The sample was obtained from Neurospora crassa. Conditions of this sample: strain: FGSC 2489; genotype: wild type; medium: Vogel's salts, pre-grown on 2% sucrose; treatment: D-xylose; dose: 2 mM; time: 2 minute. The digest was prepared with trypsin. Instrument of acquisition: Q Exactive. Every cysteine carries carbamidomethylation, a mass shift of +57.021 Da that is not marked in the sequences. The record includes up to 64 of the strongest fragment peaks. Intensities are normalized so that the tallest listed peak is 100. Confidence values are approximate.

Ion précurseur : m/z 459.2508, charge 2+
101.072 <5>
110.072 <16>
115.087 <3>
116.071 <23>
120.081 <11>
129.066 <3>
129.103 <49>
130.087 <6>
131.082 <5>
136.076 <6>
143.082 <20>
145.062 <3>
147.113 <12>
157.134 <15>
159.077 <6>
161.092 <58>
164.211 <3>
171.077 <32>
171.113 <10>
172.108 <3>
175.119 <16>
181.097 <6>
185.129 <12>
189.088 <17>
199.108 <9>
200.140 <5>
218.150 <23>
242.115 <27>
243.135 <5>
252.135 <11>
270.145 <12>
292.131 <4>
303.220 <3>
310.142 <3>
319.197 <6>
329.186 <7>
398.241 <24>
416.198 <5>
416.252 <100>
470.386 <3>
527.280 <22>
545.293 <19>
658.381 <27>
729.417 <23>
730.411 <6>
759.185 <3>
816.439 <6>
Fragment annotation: y1 +K at 147.11; y2 +A at 218.15; y3 +T at 319.20; y4 +P at 416.25; y5 +E at 545.29; y6 +L at 658.38; y7 +A at 729.42; y8 +S at 816.44; b2 +TS at 189.09; y1-H2O at 129.10; y1-NH3 at 130.09; y2-H2O at 200.14; y4-H2O at 398.24; y5-H2O at 527.28; b2-H2O at 171.08; b3-H2O at 242.12; a2 at 161.09; int SA-CO at 131.08; int AL-CO at 157.13; int SA at 159.08; int PT-CO at 171.11; int PT-H2O at 181.10; int AL at 185.13; int PT at 199.11; int LE at 243.14; int PTA-H2O at 252.14; int PTA at 270.15
Match: TSALEPTAK, near certain, 99%
Modifications: none | Chemical formula: C39H68N10O15 | Theoretical neutral mass: 916.4866 Da | Precursor mass error: +0.5 ppm | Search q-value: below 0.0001 | Source protein: ATP synthase subunit 5, mitochondrial (atp-5, Q9P602) | Neutral mass: 916.487 Da | Order not fixed by the main ion series: none